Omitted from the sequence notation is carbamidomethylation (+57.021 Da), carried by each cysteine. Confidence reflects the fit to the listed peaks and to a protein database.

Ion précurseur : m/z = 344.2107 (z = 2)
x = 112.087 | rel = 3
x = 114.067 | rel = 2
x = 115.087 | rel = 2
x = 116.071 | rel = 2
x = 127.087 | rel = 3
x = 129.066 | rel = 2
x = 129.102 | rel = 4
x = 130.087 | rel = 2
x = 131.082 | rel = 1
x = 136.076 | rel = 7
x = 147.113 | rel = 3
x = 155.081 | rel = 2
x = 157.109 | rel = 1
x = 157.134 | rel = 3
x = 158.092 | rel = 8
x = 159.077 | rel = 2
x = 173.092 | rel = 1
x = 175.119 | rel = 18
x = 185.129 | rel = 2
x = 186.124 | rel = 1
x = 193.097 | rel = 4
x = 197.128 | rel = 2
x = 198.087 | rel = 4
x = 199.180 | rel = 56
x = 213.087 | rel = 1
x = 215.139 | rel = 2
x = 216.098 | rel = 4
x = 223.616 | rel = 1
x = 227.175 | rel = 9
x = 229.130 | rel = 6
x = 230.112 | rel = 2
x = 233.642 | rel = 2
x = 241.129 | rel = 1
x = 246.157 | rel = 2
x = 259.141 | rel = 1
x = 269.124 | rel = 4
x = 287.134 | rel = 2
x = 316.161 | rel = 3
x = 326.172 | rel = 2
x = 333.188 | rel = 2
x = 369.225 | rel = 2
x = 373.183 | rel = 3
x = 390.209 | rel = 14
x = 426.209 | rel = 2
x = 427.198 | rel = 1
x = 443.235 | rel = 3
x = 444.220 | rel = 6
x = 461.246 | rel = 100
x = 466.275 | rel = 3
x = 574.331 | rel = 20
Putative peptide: IIAGSAR
Probability correct: 99%
Calculated monoisotopic mass: 686.4075 Da
Neutral mass: 686.407 Da
Order not shown by the fragments: none
Explained peaks: 175.12 is y1, 246.16 is y2, 333.19 is y3, 390.21 is y4, 461.25 is y5, 574.33 is y6, 227.18 is b2, 157.11 is y1-H2O, 158.09 is y1-NH3, 229.13 is y2-NH3, 316.16 is y3-NH3, 373.18 is y4-NH3, 443.24 is y5-H2O, 444.22 is y5-NH3, 199.18 is a2, 129.07 is int(AG), 131.08 is int(SA-CO), 157.13 is int(IA-CO), 159.08 is int(SA), 185.13 is int(IA), 198.09 is int(AGS-H2O), 216.10 is int(AGS), 287.13 is int(AGSA), 112.09 is R-NH3 immonium

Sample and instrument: Protein digestion was performed with trypsin. MS/MS on Q Exactive HF, fragmentation by HCD.